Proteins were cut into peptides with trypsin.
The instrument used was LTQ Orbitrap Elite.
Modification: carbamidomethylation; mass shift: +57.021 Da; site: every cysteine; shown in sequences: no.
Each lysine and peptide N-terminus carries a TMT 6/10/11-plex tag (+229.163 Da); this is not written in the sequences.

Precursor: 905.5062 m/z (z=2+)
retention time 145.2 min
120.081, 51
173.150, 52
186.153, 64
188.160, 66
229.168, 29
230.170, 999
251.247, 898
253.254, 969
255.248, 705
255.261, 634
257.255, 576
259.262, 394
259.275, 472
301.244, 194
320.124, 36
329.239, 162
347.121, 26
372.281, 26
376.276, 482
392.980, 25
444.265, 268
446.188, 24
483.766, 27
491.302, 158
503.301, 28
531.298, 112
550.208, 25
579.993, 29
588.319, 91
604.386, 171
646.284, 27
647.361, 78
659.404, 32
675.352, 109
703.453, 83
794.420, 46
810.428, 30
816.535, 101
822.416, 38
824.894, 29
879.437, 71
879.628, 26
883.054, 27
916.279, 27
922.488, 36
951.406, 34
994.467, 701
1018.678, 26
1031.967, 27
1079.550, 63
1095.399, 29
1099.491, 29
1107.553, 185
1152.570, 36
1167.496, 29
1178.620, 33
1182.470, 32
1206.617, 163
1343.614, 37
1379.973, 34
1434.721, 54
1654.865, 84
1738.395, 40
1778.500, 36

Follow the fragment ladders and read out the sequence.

The precursor is at m/z 905.5062, its charge is 2+, and its neutral mass is 1808.998 Da.

The y series is read from the C-terminus and starts from water plus a proton (19.018):
y1 376.276: +357.258 = K(+229.16)
y2 491.302: +115.026 = D
y3 604.386: +113.084 = L/I
y4 703.453: +99.067 = V
y5 816.535: +113.082 = L/I
Interval from the last y ion to the full peptide (MH+): 993.47 = a gap, not read here

b series, read from the N-terminus, starting from a proton (1.007):
b1 329.239: +328.232 = V with the terminal +229.16
b2 444.265: +115.026 = D
b3 531.298: +87.033 = S
b4 588.319: +57.021 = G
b5 675.352: +87.033 = S
b6 822.416: +147.064 = F
b7 879.437: +57.021 = G
b8 994.467: +115.030 = D
b9 1107.553: +113.086 = L/I
b10 1206.617: +99.064 = V
b12 1434.721: +228.104 = possibly D + L/I, or E + V, or M + P, or N + N
Gap between the last b ion and the whole peptide (MH+, less water): 357.27 = K(+229.16)

With a calculated mass of 1808.993 Da, VDSGSFGDLVIDK is the matched peptide. These steps cannot tell L from I.

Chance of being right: 0.99
Labelled peaks:
- 120.081: Imm-F
- 230.170: intact tag
- 301.244: a1+
- 320.124: internal-FGD
- 329.239: b1+
- 347.121: internal-DSGS
- 376.276: y1+
- 444.265: b2+
- 491.302: y2+
- 503.301: a3+
- 531.298: b3+
- 588.319: b4+
- 604.386: y3+
- 675.352: b5+
- 703.453: y4+
- 794.420: a6+
- 816.535: y5+
- 822.416: b6+
- 879.437: b7+
- 994.467: b8+
- 1079.550: a9+
- 1107.553: b9+
- 1178.620: a10+
- 1206.617: b10+
- 1434.721: b12+